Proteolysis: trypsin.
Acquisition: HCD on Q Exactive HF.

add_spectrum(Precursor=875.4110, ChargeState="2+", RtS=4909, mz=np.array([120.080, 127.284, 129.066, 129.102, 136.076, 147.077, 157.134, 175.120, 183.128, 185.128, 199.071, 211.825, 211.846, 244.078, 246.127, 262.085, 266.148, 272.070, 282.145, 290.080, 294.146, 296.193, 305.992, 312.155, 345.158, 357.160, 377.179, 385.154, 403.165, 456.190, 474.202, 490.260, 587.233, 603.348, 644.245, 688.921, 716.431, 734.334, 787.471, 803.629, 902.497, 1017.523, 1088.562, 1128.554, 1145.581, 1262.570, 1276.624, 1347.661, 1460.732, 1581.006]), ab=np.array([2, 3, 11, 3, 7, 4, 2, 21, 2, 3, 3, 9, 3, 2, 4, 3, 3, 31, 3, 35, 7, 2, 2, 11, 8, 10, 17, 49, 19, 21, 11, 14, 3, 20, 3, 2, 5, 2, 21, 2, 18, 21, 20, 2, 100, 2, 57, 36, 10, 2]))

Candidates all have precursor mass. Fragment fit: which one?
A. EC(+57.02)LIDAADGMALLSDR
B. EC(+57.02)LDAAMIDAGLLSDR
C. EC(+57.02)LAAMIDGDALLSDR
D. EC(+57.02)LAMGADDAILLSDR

Choice D, EC(+57.02)LAMGADDAILLSDR. Matched b and y ion counts: 8 for A, 8 for B, 10 for C and 16 for D.

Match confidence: 99%
Interpreted peaks:
- int GA, 129.066
- int LA-CO, 157.134
- y1, 175.120
- int LA, 185.128
- a2, 262.085
- b2-H2O, 272.070
- b2, 290.080
- int C(+57.02)LA, 345.158
- y3, 377.179
- b3-H2O, 385.154
- b3, 403.165
- b4-H2O, 456.190
- b4, 474.202
- y4, 490.260
- b5-H2O, 587.233
- y5, 603.348
- y6, 716.431
- y7, 787.471
- y8, 902.497
- y9, 1017.523
- y10, 1088.562
- y11-NH3, 1128.554
- y11, 1145.581
- y12, 1276.624
- y13, 1347.661
- y14, 1460.732